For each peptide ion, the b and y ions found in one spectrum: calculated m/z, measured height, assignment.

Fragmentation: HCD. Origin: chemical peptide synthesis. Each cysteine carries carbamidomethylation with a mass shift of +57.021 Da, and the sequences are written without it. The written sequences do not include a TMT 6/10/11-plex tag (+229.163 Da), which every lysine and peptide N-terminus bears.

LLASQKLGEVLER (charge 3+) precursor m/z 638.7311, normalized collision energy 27
  175.1190:100 (y1)
  304.1616:3 (y2)
  343.2543:37 (b1)
  417.2456:3 (y3)
  456.3383:13 (b2)
  516.3140:39 (y4)
  527.3754:6 (b3)
  550.3656:41 (b6++)
  586.8636:11 (y8++)
  606.9077:32 (b7++)
  614.4075:7 (b4)
  635.4184:9 (b8++)
  650.8929:6 (y9++)
  694.4089:19 (y10++)
  699.9397:63 (b9++)
  702.3781:9 (y6)
  729.9275:19 (y11++)
  749.4739:27 (b10++)
  786.4695:33 (y12++)
  806.0159:22 (b11++)
  815.4622:5 (y7)
  870.5372:79 (b12++)

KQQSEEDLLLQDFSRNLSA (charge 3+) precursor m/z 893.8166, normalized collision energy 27
  530.3136:9 (b5++)
  594.8349:18 (b6++)
  652.3483:82 (b7++)
  708.8904:64 (b8++)
  765.4324:100 (b9++)
  794.4155:27 (y7)
  821.9744:55 (b10++)
  886.0037:27 (b11++)
  909.4424:27 (y8)
  943.5172:36 (b12++)
  1037.5011:27 (y9)
  1150.5851:27 (y10)
  1263.6692:18 (y11)
  1376.7533:9 (y12)

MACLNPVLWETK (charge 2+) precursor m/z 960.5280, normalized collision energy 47
  361.2107:100 (b1)
  376.2757:33 (y1)
  432.2478:78 (b2)
  477.3234:33 (y2)
  592.2784:90 (b3)
  606.3660:14 (y3)
  705.3625:26 (b4)
  792.4453:10 (y4)
  819.4055:53 (b5)
  905.5294:5 (y5)
  916.4582:5 (b6)
  1004.5978:1 (y6)
  1015.5266:4 (b7)
  1101.6505:2 (y7)